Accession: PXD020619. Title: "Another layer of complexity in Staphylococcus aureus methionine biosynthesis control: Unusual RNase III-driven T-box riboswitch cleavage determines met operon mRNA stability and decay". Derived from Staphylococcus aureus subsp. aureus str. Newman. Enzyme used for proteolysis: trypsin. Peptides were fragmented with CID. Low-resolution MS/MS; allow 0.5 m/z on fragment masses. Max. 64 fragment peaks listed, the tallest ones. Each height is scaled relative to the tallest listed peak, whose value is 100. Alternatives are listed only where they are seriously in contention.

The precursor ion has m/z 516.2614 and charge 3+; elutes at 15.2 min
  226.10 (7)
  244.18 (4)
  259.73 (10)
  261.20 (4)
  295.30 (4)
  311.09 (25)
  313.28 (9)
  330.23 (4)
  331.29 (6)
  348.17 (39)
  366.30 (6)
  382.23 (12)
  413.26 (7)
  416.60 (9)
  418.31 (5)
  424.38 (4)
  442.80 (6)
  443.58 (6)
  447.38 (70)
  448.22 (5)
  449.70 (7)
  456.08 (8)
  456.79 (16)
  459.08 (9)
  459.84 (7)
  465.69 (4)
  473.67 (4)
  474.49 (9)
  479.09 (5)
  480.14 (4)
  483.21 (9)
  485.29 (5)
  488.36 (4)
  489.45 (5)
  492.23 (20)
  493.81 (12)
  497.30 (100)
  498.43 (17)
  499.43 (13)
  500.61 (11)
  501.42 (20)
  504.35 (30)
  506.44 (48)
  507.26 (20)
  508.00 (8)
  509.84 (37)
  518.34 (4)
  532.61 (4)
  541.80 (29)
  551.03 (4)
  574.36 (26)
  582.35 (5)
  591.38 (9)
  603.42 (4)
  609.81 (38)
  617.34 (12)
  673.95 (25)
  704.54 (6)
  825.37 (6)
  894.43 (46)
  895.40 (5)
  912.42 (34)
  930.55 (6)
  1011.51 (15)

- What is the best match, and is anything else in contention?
  EAQAEADKSVAVSNK
Confidence: 99%
Could also be: none

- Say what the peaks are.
  * 261.20 = y(2)
* 348.17 = y(3)
* 447.38 = y(4)
* 518.34 = y(5)
* 259.73 = y(5)++
* 617.34 = y(6)
* 704.54 = y(7)
* 416.60 = y(8)++
* 474.49 = y(9)++
* 509.84 = y(10)++
* 574.36 = y(11)++
* 609.81 = y(12)++
* 673.95 = y(13)++
* 551.03 = b(11)++
* 244.18 = y(2)-NH3
* 330.23 = y(3)-H2O
* 311.09 = b(3)-H2O
* 382.23 = b(4)-H2O
* 825.37 = b(8)-H2O
* 912.42 = b(9)-H2O
* 456.79 = b(9)-H2O++
* 1011.51 = b(10)-H2O
* 506.44 = b(10)-H2O++
* 541.80 = b(11)-H2O++
* 591.38 = b(12)-H2O++
* 448.22 = y(4) isotope

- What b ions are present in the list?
  b11.